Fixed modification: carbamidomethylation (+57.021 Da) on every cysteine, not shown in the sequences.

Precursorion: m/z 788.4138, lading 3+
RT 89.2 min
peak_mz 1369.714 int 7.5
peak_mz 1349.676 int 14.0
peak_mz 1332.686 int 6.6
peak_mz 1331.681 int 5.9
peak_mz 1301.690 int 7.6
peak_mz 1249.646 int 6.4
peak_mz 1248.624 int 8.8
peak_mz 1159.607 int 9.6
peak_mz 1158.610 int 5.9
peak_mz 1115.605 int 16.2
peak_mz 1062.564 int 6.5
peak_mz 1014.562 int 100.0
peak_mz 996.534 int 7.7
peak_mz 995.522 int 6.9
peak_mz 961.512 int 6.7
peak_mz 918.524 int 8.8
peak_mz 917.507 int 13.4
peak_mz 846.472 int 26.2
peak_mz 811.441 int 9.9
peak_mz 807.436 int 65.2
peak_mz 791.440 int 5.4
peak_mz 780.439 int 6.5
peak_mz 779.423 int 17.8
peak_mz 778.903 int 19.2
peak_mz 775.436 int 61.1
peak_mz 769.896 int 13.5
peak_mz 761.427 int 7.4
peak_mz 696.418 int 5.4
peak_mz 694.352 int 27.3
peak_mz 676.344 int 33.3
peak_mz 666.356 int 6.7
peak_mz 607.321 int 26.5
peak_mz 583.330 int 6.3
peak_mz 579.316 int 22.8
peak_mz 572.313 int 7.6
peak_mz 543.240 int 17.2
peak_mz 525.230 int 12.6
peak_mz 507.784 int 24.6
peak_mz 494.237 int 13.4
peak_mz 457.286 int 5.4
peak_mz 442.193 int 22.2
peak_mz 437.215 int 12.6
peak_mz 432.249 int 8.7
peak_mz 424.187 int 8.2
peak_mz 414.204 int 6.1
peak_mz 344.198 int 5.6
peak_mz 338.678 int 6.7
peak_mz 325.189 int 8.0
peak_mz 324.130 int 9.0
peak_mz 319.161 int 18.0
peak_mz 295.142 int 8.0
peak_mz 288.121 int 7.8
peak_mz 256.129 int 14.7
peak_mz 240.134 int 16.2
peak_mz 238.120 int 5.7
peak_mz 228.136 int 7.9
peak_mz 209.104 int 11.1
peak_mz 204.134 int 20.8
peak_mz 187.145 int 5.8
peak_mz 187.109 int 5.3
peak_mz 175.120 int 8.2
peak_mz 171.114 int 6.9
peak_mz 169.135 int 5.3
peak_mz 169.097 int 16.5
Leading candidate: HADIGISLPGTGETPAAPVFIDGK (99%)
Elemental formula: C106H167N27O34
Error: +1.1 ppm
Bond coverage: 18 of 23
Peak labels:
| m/z | ion |
|---|---|
| 1014.562 | y10 |
| 807.436 | b8 |
| 775.436 | y7 |
| 676.344 | b7-H2O |
| 694.352 | b7 |
| 607.321 | b6 |
| 846.472 | y8 |
| 507.784 | y10++ |
| 579.316 | y5 |
| 442.193 | PGTGE internal |
| 204.134 | y2 |
| 778.903 | y16++ |
| 319.161 | y3 |
| 543.240 | PGTGET internal |
| 169.097 | PA internal |
| 240.134 | PAA internal |
| 1115.605 | y11 |
| 256.129 | PGT internal |
| 1349.676 | b14 |
| 769.896 | y16-H2O++ |
| 494.237 | b5 |
| 917.507 | y9 |
| 437.215 | b4 |
| 209.104 | b2 |
| 324.130 | b3 |
| 1248.624 | b13 |
| 432.249 | y4 |
| 288.121 | TGE internal |
| 572.313 | PVFID internal |
| 171.114 | IG internal |
| 961.512 | b10 |
| 338.678 | b7-H2O++ |
| 666.356 | a7 |
| 1062.564 | b11 |
| 238.120 | PGT-H2O internal |
| 344.198 | PVF internal |
| 187.109 | y2-NH3 |

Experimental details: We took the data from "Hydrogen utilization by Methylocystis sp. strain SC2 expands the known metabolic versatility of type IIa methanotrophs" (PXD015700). The sample was obtained from Methylocystis hydrogenophila. Experimental condition: strain: SC2; material: cells. enzyme=trypsin. The instrument in this experiment was Q Exactive.